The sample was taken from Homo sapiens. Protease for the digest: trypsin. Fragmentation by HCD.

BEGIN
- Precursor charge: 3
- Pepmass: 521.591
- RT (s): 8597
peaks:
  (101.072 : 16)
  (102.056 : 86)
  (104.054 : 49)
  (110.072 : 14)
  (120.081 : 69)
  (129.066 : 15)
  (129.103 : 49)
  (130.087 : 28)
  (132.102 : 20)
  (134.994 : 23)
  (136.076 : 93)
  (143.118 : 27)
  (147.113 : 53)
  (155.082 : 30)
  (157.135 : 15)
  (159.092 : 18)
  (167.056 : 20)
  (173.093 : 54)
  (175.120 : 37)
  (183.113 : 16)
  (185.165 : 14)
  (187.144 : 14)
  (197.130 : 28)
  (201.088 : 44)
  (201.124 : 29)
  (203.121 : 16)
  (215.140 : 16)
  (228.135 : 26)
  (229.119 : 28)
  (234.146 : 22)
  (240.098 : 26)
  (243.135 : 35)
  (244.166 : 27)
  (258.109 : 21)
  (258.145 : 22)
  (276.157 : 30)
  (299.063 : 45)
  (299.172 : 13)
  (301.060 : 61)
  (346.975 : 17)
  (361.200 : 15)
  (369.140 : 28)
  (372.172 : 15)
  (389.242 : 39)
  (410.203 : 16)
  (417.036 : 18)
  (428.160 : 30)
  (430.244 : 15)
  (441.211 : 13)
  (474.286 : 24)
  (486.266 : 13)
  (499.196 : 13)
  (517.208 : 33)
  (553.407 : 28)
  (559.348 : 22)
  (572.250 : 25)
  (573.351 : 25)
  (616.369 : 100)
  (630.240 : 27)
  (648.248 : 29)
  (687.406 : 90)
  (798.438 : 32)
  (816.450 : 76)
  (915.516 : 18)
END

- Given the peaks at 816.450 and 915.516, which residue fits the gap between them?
  It works out to 99.066, which fits valine (V) (residue mass 99.068).

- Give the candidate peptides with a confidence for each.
  AEGMGAMVEAGGLLEK
Confidence in the match: secure, 99%

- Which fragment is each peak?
  147.113 -> y1; 276.157 -> y2; 389.242 -> y3; 559.348 -> y5; 616.369 -> y6; 687.406 -> y7; 816.450 -> y8; 915.516 -> y9; 201.088 -> b2; 258.109 -> b3; 517.208 -> b6; 648.248 -> b7; 129.103 -> y1-18; 130.087 -> y1-17; 258.145 -> y2-18; 798.438 -> y8-18; 240.098 -> b3-18; 428.160 -> b5-18; 499.196 -> b6-18; 630.240 -> b7-18; 173.093 -> a2; 101.072 -> int. GA-28; 129.066 -> int. GA; 201.124 -> int. VE-28; 215.140 -> int. LE-28; 228.135 -> int. GGL; 229.119 -> int. VE; 243.135 -> int. LE; 299.172 -> int. AGGL; 102.056 -> Imm-E; 104.054 -> Imm-M

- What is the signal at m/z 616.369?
  The ion at m/z 616.369 is y6, corresponding to the last 6 residues (GGLLEK), charge 1+.

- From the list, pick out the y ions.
  y1, y2, y3, y5, y6, y7, y8 and y9.

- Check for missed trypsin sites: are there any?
  No site was missed.